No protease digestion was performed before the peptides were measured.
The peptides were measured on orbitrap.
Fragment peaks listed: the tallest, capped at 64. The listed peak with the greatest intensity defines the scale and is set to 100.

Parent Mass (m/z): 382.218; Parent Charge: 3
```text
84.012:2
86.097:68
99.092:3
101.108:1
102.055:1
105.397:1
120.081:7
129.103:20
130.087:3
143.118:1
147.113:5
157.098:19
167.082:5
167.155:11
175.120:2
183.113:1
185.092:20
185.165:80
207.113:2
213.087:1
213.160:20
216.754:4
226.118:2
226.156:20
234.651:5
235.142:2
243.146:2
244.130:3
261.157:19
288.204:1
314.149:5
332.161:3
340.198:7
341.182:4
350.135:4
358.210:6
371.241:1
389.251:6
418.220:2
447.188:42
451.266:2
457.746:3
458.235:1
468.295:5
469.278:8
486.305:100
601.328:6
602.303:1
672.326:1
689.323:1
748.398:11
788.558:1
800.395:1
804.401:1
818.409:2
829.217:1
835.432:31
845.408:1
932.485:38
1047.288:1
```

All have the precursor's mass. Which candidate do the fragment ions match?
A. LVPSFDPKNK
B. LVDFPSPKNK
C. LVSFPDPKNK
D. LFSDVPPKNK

A, which is LVPSFDPKNK. Matched b and y fragment ions: 10 for A, 6 for B, 7 for C and 4 for D.

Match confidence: very strong
Interpreted peaks:
y1 147.113
y2 261.157
y3 389.251
y4 486.305
y5 601.328
y6 748.398
y7 835.432
y7++ 418.220
y8 932.485
b2 213.160
y1-H2O 129.103
y1-NH3 130.087
y2-H2O 243.146
y2-NH3 244.130
y3-H2O 371.241
y4-H2O 468.295
y4-NH3 469.278
y4-NH3++ 235.142
y7-NH3 818.409
y8-NH3++ 458.235
a2 185.165
int(PS-CO) 157.098
int(PS-H2O) 167.082
int(PS) 185.092
int(DP) 213.087
int(PK) 226.156
int(PSF-H2O) 314.149
int(PSF) 332.161
int(PKN) 340.198
int(DPK) 341.182
int(SFD) 350.135
int(PSFD) 447.188
imm(L/I) 86.097
imm(K) 101.108
imm(F) 120.081